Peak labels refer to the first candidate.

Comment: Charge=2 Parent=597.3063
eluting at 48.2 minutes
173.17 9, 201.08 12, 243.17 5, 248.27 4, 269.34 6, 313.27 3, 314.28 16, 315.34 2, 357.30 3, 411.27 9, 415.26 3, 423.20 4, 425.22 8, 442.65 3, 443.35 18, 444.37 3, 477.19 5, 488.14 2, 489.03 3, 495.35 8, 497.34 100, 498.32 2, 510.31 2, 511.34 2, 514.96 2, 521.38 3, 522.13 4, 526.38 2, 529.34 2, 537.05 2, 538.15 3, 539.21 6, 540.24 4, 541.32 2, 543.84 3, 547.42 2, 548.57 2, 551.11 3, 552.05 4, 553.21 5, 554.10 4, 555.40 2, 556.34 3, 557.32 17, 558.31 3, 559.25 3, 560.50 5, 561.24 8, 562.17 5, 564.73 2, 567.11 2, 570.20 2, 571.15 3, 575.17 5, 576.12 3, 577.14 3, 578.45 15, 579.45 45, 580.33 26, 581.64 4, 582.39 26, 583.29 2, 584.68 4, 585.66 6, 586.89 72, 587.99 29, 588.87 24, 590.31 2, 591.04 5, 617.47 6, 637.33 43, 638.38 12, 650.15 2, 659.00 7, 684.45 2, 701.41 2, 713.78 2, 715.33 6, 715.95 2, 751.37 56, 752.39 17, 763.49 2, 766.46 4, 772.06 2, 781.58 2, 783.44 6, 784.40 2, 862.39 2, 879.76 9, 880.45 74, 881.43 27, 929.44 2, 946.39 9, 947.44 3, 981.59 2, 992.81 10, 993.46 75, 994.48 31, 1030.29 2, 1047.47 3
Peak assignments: y2 (248.27), y3 (411.27), y5 (637.33), y6 (751.37), y7 (880.45), y8 (993.46), y8²⁺ (497.34), b2 (201.08), b3 (314.28), b4 (443.35), b5 (557.32), b7 (783.44), b8 (946.39), b9 (1047.47), y7-H2O (862.39), b4-H2O (425.22), b5-H2O (539.21), b7-NH3 (766.46), b8-NH3 (929.44), a2 (173.17), a4 (415.26), b4 isotope (444.37), b5 isotope (558.31), y5 isotope (638.38), y6 isotope (752.39), b7 isotope (784.40), y7 isotope (881.43), b8 isotope (947.44), y8 isotope (994.48)
Potential peptides:
- SLIENPEYTK | 0.99
Modified residues: none
Elemental formula: C53H84N12O19
Calculated mass: 1192.5976 Da
Explained intensity: 56%
Bond coverage: 7 of 9
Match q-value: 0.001
Protein: Putative outer membrane protein BBA52 (BB_A52, Q44845)
Position in protein: 120-129
Observed mass: 1192.598 Da

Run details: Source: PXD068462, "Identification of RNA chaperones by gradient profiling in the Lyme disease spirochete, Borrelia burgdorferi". organism=Borreliella burgdorferi. Sample details: run type: fraction series; strain: B31-5A4; material: cell lysate; medium: BSK-II medium; extract: glycerol gradient 10-40% fraction; fraction: fraction 7. enzyme=trypsin. MS/MS on LTQ Orbitrap Velos, fragmentation by CID. Fragment masses are of low resolution, good to about 0.5 m/z.